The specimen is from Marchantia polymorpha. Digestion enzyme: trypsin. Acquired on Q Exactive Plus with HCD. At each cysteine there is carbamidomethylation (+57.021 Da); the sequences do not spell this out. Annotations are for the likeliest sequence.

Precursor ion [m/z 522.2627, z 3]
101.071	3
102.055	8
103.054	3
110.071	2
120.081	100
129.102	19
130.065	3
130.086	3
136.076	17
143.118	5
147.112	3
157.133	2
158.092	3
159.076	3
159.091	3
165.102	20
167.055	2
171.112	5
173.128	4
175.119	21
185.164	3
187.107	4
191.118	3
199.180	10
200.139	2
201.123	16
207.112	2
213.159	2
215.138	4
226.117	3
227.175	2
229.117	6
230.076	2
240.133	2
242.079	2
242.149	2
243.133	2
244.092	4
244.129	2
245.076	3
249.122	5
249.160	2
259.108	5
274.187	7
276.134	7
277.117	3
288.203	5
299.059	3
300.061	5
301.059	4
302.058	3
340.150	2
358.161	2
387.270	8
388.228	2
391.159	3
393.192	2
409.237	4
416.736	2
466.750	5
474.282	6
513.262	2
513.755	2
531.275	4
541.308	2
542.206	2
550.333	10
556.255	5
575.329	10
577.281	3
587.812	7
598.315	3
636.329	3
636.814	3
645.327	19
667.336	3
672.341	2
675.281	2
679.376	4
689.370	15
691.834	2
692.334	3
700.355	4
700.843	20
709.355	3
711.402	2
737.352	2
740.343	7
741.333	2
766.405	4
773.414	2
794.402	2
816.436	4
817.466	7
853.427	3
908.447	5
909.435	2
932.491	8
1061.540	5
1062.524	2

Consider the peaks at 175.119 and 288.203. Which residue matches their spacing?
The gap is 113.084, which matches leucine or isoleucine (L/I), residue mass 113.084.

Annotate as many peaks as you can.
y1 175.119
y2 288.203
y3 474.282
y4 575.329
y5 689.370
y6 817.466
y6(2+) 409.237
y7 932.491
y7(2+) 466.750
y8 1061.540
y8(2+) 531.275
y9(2+) 587.812
y10(2+) 645.327
y11(2+) 709.355
b2 276.134
b3 391.159
y1-NH3 158.092
y5-NH3 672.341
y10-NH3(2+) 636.814
y11-H2O(2+) 700.355
y11-NH3(2+) 700.843
b2-NH3 259.108
internal DL-CO 201.123
internal LE-CO 215.138
internal DL 229.117
internal LE 243.133
internal QD 244.092
internal DK 244.129
internal ED 245.076
internal DLE-H2O 340.150
internal DLE 358.161
Q immonium 101.071
E immonium 102.055
F immonium 120.081
W immonium 159.091

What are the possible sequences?
FQDLEDKNTWIR, 0.99
Likely also present: EKITLAGGDEYIVR/3 at m/z 521.95, with y2 274.187, y3 387.270, y4 550.333, y5 679.376, y6 794.402, y8 908.447